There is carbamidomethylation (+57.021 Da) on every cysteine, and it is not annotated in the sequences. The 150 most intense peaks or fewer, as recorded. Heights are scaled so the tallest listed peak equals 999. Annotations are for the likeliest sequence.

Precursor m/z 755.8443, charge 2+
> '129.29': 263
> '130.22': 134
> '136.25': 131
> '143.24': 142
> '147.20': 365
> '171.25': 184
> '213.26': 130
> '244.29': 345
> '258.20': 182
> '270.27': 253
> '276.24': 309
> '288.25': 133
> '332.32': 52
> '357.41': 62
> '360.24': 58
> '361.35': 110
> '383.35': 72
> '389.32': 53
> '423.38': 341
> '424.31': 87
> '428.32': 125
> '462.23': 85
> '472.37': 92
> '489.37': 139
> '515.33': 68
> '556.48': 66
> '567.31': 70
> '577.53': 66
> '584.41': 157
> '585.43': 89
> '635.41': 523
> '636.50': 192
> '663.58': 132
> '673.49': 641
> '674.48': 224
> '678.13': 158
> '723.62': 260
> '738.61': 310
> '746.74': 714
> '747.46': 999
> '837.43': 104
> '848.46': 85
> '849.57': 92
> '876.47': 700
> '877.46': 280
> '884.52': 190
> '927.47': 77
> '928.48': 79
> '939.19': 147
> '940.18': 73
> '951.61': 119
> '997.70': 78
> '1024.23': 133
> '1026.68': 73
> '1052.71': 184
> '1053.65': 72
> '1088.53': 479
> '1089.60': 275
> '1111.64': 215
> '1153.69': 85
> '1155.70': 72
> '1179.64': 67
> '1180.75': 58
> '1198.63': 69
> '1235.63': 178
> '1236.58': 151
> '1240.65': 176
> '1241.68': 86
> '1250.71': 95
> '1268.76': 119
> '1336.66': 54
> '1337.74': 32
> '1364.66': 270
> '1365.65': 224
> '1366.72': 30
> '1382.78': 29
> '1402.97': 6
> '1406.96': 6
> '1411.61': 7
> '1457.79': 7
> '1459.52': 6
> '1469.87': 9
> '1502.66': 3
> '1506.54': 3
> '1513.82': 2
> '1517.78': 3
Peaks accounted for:
prec-H2O++	746.74
b7	876.47
y5	635.41
b9	1088.53
y1	147.20
y3	423.38
y2	276.24
b7 isotope	877.46
b9 isotope	1089.60
b11	1364.66
a1 or y1-H2O	129.29
b11 isotope	1365.65
y5 isotope	636.50
y2-H2O	258.20
b10	1235.63
y11++	678.13
b5	584.41
b10 isotope	1236.58
imm Y	136.25
b3	428.32
y3 isotope	424.31
a7	848.46
y7	927.47
y8	1026.68
b5-NH3	567.31
y10	1198.63
a5	556.48
First choice: (ac)-NRDGVYEPDFEK
Est. probability: 70%
Not ruled out: none close

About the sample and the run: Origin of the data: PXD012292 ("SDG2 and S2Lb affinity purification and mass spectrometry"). Organism: Arabidopsis thaliana. Affinity purification-mass spectrometry was used to identify proteins interacting with the Arabidopsis histone H3K4 methyltransferase SDG2 and the COMPASS-like subunit S2Lb. Immunoprecipitates from myc-SDG2 and S2Lb-GFP expressing seedlings were compared with wild-type seedling controls across biological replicates. Experimental condition: material: seedlings; time: 10 days old. Digestion of the proteins employed trypsin. The instrument used was Orbitrap Fusion. Fragments were measured at unit resolution, so match them within 0.5 m/z.